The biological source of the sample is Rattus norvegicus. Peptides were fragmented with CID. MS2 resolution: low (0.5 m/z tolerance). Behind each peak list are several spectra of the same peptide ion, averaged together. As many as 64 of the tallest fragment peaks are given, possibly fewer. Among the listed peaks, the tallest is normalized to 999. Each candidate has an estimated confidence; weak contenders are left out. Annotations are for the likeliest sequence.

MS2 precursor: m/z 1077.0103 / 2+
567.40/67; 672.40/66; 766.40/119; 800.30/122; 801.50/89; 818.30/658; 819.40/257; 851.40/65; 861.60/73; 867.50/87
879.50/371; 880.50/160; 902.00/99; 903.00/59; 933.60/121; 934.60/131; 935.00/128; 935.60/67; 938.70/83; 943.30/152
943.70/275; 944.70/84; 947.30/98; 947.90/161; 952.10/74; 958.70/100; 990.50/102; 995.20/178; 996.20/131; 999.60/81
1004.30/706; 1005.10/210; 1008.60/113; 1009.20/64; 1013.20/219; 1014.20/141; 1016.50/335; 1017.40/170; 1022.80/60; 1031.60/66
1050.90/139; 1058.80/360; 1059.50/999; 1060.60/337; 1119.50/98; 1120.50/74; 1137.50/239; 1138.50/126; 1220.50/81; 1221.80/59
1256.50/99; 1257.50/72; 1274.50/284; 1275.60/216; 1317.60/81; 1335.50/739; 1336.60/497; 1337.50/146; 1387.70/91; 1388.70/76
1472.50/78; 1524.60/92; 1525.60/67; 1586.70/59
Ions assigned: y4 (567.40); y6 +HN (818.30); y9 +GFD (1137.50); y10 +H (1274.50); y11 +I (1387.70); y12 +H (1524.60); y15++ +QSY (952.10); y16++ +L (1008.60); b6 (766.40); b7 +I (879.50); b8 +H (1016.50); b10 +GF (1220.50); b11 +D (1335.50); b12 +H (1472.50); b13 +N (1586.70); b14++ +F (867.50); y6-H2O (800.30); y9-H2O (1119.50); y10-H2O (1256.50); b11-H2O (1317.60); a7 (851.40); y6 isotope (819.40); b7 isotope (880.50); b8 isotope (1017.40); y9 isotope (1138.50); y10 isotope (1275.60); b11 isotope (1336.60); y11 isotope (1388.70); y12 isotope (1525.60)
Peptide call: HLQSYHIHGFDHNFC[Carbamidomethyl]LK
Confidence: almost certain, 99%
Molecular formula: C98H137N29O25S
Taxon: Rattus norvegicus